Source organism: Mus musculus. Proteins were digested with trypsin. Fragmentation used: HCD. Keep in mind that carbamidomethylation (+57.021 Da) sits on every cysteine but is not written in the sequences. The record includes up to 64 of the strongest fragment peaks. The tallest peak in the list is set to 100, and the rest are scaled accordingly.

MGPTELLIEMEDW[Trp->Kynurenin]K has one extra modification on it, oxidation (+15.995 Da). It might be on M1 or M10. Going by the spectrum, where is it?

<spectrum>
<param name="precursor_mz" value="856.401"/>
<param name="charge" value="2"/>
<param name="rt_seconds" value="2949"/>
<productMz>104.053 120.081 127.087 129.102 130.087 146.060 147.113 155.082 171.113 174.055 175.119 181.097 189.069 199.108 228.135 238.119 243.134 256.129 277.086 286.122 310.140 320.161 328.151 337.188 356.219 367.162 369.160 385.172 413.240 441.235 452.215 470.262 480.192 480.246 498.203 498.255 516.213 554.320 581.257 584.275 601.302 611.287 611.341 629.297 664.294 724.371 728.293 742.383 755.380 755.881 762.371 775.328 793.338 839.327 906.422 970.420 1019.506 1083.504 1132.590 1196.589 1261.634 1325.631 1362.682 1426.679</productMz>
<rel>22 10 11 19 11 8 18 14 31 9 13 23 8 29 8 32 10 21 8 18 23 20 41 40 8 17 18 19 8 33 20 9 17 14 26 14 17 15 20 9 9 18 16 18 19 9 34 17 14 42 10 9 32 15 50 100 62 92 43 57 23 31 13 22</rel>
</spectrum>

M10 fits y7 at 970.420, y8 at 1083.504 and y9 at 1196.589; the alternative, M1, fails to. M10 is the modified position, so the peptide reads MGPTELLIEM[Oxidation]EDW[Trp->Kynurenin]K.

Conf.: highly likely, 90%
Fragment matches: 147.113 y1 +K; 337.188 y2 +W[Trp->Kynurenin]; 452.215 y3 +D; 581.257 y4 +E; 728.293 y5 +M[Oxidation]; 970.420 y7 +IE; 1083.504 y8 +L; 1196.589 y9 +L; 1325.631 y10 +E; 1426.679 y11 +T; 762.371 y12++ +P; 189.069 b2 +MG; 286.122 b3 +P; 516.213 b5 +TE; 629.297 b6 +L; 742.383 b7 +L; 129.102 y1-H2O; 130.087 y1-NH3; 320.161 y2-NH3; 664.294 y5-CH4SO; 793.338 y6-CH4SO; 839.327 y6-H2O; 906.422 y7-CH4SO; 1019.506 y8-CH4SO; 1132.590 y9-CH4SO; 1261.634 y10-CH4SO; 1362.682 y11-CH4SO; 369.160 b4-H2O; 498.203 b5-H2O; 611.287 b6-H2O; 724.371 b7-H2O; 601.302 a6; 127.087 int. GP-CO; 155.082 int. GP; 171.113 int. PT-CO; 181.097 int. PT-H2O; 199.108 int. PT; 238.119 int. GPT-H2O; 243.134 int. EL; 256.129 int. GPT; 277.086 int. EM[Oxidation]; 310.140 int. PTE-H2O; 328.151 int. PTE; 356.219 int. ELL; 385.172 int. GPTE; 441.235 int. PTEL; 554.320 int. PTELL; 104.053 imm M